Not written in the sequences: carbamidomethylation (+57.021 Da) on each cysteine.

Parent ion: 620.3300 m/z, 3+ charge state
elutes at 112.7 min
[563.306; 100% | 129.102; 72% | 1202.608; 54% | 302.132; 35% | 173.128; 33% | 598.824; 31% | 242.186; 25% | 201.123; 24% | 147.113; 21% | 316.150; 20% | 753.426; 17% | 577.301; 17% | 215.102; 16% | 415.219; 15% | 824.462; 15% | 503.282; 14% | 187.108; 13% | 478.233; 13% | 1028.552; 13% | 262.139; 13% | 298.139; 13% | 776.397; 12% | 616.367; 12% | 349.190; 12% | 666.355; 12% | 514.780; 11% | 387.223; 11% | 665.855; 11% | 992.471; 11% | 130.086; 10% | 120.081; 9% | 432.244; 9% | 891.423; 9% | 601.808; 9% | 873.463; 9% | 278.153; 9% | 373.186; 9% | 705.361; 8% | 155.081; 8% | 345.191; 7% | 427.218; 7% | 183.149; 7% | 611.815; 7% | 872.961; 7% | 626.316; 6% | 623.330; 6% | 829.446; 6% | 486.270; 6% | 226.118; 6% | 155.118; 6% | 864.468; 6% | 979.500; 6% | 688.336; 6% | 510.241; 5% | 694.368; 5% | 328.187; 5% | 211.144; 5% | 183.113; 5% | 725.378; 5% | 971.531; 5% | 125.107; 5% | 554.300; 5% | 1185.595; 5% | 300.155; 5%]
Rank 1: LSDVLKPLTDAQVEAMK as its M+1 isotope
Conf.: strong, 90%
Modified residues: none
Theoretical neutral mass: 1856.9918 Da
Backbone bonds with an ion: 15 of 16
Protein's organism: Homo sapiens
Order not shown by the fragments: P7-L8
Annotated peaks: y1-H2O 129.102, y1-NH3 130.086, y1 147.113, a2 173.128, b2-H2O 183.113, b2 201.123, y2 278.153, b3-H2O 298.139, internal-VEA 300.155, internal-SDV 302.132, b3 316.150, internal-DVL 328.187, y3 349.190, a4 387.223, b4 415.219, internal-PLTD 427.218, y4 478.233, y5 577.301, y11^2 601.808, internal-PLTDAQ 626.316, y12^2 665.855, y12^2 M+1 666.355, y6-NH3 688.336, y6 705.361, y7 776.397, y15^2 829.446, y16^2 872.961, y16^2 M+1 873.463, y8 891.423, y9 992.471, y11 1202.608

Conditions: Origin (species): Homo sapiens. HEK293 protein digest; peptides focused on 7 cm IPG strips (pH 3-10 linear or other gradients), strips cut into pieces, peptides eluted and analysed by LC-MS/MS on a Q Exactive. Sample conditions: run type: fraction series; strain: HEK293; material: cells; dose: 250 µg peptide; fraction: 03. Peptides were generated by digestion with trypsin. Ions fragmented via HCD.